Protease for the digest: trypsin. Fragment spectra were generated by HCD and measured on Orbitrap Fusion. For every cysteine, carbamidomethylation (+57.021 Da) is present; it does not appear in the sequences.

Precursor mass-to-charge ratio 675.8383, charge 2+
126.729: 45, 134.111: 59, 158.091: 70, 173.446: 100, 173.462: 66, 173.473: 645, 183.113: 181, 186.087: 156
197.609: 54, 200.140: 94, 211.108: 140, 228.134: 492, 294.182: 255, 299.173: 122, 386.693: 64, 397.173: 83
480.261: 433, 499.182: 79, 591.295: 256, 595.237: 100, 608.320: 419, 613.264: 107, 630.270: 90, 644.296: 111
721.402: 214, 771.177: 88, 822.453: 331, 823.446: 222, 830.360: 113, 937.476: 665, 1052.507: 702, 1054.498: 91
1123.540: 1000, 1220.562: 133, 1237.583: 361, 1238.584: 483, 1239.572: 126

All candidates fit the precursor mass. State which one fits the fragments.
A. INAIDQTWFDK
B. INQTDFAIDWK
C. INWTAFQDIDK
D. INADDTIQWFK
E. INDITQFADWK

D, that is, INADDTIQWFK. How many b and y ions does each candidate match? 5 for A, 3 for B, 4 for C, 12 for D and 3 for E.

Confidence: near certain
What each peak is: 294.182 -> y2, 480.261 -> y3, 608.320 -> y4, 721.402 -> y5, 822.453 -> y6, 937.476 -> y7, 1052.507 -> y8, 1123.540 -> y9, 1237.583 -> y10, 228.134 -> b2, 299.173 -> b3, 630.270 -> b6, 591.295 -> y4-NH3, 1220.562 -> y10-NH3, 211.108 -> b2-NH3, 397.173 -> b4-NH3, 200.140 -> a2, 158.091 -> internal NA-CO, 186.087 -> internal NA, 1238.584 -> y10 isotope